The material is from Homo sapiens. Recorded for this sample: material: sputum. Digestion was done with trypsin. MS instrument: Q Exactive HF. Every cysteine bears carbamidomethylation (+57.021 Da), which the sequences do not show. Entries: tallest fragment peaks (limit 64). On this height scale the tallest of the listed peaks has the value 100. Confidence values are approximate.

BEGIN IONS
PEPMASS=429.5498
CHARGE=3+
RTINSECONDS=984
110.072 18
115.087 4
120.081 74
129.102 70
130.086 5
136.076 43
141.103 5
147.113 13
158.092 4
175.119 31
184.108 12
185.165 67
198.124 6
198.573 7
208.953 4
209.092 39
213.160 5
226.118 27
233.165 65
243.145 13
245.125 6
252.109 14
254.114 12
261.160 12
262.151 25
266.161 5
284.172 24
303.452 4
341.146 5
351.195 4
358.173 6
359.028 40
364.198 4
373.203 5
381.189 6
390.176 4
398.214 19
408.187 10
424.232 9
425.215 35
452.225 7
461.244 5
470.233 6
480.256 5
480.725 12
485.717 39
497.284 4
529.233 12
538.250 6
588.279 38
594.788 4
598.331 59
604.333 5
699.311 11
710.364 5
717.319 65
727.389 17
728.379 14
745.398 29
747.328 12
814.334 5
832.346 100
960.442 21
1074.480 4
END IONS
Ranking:
  VINKDEYYSR (confidence 0.99)
Calculated mass: 1285.6303 Da; Intensity explained: 40%; Bond coverage: 8 of 9; Taxon: Homo sapiens; Stretches of unproven order: V1-I2
Ions assigned: 175.12: y1; 262.15: y2; 425.22: y3; 588.28: y4; 717.32: y5; 832.35: y6; 960.44: y7; 480.73: y7++; 1074.48: y8; 213.16: b2; 158.09: y1-NH3; 245.13: y2-NH3; 408.19: y3-NH3; 699.31: y5-H2O; 814.33: y6-H2O; 529.23: y8-NH3++; 185.17: a2; 358.17: int(NKD); 136.08: imm(Y)